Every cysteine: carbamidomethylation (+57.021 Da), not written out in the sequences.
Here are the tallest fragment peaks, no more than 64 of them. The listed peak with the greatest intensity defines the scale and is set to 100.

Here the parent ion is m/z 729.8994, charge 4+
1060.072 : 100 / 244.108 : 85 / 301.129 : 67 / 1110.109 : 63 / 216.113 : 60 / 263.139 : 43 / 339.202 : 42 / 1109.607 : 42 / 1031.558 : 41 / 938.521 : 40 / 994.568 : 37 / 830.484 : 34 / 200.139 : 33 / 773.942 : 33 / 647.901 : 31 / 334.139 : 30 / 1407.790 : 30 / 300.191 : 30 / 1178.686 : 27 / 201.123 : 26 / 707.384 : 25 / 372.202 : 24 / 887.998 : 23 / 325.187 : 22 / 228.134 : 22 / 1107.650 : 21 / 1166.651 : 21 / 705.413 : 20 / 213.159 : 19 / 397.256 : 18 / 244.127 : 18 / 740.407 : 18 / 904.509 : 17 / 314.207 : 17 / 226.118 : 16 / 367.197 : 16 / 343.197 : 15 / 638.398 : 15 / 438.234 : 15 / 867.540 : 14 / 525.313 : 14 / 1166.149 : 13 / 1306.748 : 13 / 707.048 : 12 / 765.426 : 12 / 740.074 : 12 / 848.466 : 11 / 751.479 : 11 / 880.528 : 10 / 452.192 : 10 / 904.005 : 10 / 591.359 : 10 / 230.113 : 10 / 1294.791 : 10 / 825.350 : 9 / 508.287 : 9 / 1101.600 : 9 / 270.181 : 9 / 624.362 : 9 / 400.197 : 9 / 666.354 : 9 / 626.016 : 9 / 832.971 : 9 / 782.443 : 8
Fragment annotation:
y8	867.540
y11++ +SAR	591.359
y12 +I	1294.791
y12++	647.901
y13++ +D	705.413
y14++ +H	773.942
y15++ +L	830.484
y16++ +D	887.998
y17++ +T	938.521
y17+++	626.016
y18++ +W	1031.558
y19++ +G	1060.072
y19+++	707.048
y20++ +V	1109.607
y20+++	740.074
y21++ +I	1166.149
b2 +GW	244.108
b3 +G	301.129
b4 +V	400.197
y14-NH3++	765.426
a2	216.113
a4	372.202
IS internal	201.123
VI internal	213.159
GVS-H2O internal	226.118
GVS internal	244.127
IVG internal	270.181
SVI internal	300.191
PLQ internal	339.202
GVSV internal	343.197
y19+++ isotope	707.384
y20+++ isotope	740.407
y20++ isotope	1110.109
y21++ isotope	1166.651
Proposed sequence: GWGVSVIVGWTDLHDISARPLQLIAGR
Confidence in the match: very high
Alternatives: none
Modified residues: none | Theoretical neutral mass: 2915.5770 Da | Mass error: -2.9 ppm | Share of listed intensity explained: 66% | Precursor neutral mass: 2915.568 Da

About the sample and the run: The sample analysed here came from Dicentrarchus labrax. Recorded for this sample: material: liver; time: 85 days of feeding. The proteins were cleaved with trypsin. Spectra were acquired on Q Exactive.